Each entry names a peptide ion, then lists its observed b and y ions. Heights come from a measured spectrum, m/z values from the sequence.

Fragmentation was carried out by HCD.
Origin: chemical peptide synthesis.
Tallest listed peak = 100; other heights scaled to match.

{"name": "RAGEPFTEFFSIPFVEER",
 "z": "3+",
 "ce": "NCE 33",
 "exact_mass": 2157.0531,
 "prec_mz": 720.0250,
 "mz_values": [175.119, 304.162, 388.701, 414.210, 433.204, 444.714, 511.262, 518.248, 532.273, 635.299, 658.331, 679.341, 759.378, 776.394, 888.421, 976.510, 1035.489, 1123.578, 1269.590, 1270.647, 1382.674],
 "intensity_values": [10, 8, 16, 8, 4, 3, 3, 3, 7, 1, 7, 8, 9, 100, 39, 19, 17, 9, 5, 6, 2],
 "assignment": ["y1", "y2", "y6^2+", "b4", "y3", "b8^2+", "b5", "b9^2+", "y4", "b11^2+", "b6", "y5", "b7", "y6", "b8", "y8", "b9", "y9", "b11", "y10", "b12"]}

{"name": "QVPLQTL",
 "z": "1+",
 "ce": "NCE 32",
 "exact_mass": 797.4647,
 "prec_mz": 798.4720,
 "mz_values": [132.102, 228.134, 233.150, 325.187, 361.208, 438.271, 474.292, 566.330, 571.345, 670.413],
 "intensity_values": [12, 11, 2, 11, 24, 8, 3, 4, 100, 2],
 "assignment": ["y1", "b2", "y2", "b3", "y3", "b4", "y4", "b5", "y5", "y6"]}

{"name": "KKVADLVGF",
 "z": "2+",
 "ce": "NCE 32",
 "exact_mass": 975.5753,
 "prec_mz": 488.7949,
 "mz_values": [166.086, 223.108, 257.197, 271.668, 322.176, 328.211, 356.266, 377.745, 427.303, 435.260, 542.330, 655.414, 754.482, 811.504, 848.488],
 "intensity_values": [100, 96, 11, 2, 5, 5, 9, 2, 8, 3, 12, 55, 47, 14, 2],
 "assignment": ["y1", "y2", "b2", "b5^2+", "y3", "b6^2+", "b3", "b7^2+", "b4", "y4", "b5", "b6", "b7", "b8", "y8"]}

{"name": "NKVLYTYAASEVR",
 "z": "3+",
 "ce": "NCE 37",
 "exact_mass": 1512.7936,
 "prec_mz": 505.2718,
 "mz_values": [175.119, 243.145, 274.187, 342.214, 403.230, 455.298, 490.262, 530.259, 561.299, 586.801, 618.361, 632.336, 636.335, 700.383, 719.409, 795.400, 882.472, 896.447],
 "intensity_values": [51, 28, 31, 7, 7, 7, 35, 12, 61, 48, 10, 58, 100, 41, 15, 15, 8, 8],
 "assignment": ["y1", "b2", "y2", "b3", "y3", "b4", "y4", "y9^2+", "y5", "y10^2+", "b5", "y6", "y11^2+", "y12^2+", "b6", "y7", "b7", "y8"]}

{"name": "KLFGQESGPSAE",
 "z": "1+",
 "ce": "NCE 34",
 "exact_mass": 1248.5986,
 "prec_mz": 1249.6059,
 "mz_values": [148.060, 219.098, 242.186, 306.130, 389.255, 403.182, 446.276, 460.204, 547.236, 574.335, 676.278, 703.377, 790.409, 804.337, 847.431, 861.358, 944.484, 1008.427, 1031.516, 1102.553, 1121.511],
 "intensity_values": [3, 7, 10, 5, 24, 87, 11, 54, 33, 56, 14, 100, 79, 8, 81, 21, 10, 17, 26, 49, 6],
 "assignment": ["y1", "y2", "b2", "y3", "b3", "y4", "b4", "y5", "y6", "b5", "y7", "b6", "b7", "y8", "b8", "y9", "b9", "y10", "b10", "b11", "y11"]}

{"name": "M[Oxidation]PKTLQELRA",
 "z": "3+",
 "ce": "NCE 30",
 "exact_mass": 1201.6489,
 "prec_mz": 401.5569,
 "mz_values": [180.124, 246.156, 294.165, 308.674, 359.240, 373.190, 474.238, 479.788, 488.283, 528.314, 557.308, 587.322, 616.341, 715.381, 729.425, 830.473, 958.568],
 "intensity_values": [1, 19, 1, 2, 61, 8, 10, 7, 100, 19, 2, 5, 35, 2, 4, 17, 1],
 "assignment": ["y3^2+", "y2", "b5^2+", "y5^2+", "y3", "b3", "b4", "y8^2+", "y4", "y9^2+", "b9^2+", "b5", "y5", "b6", "y6", "y7", "y8"]}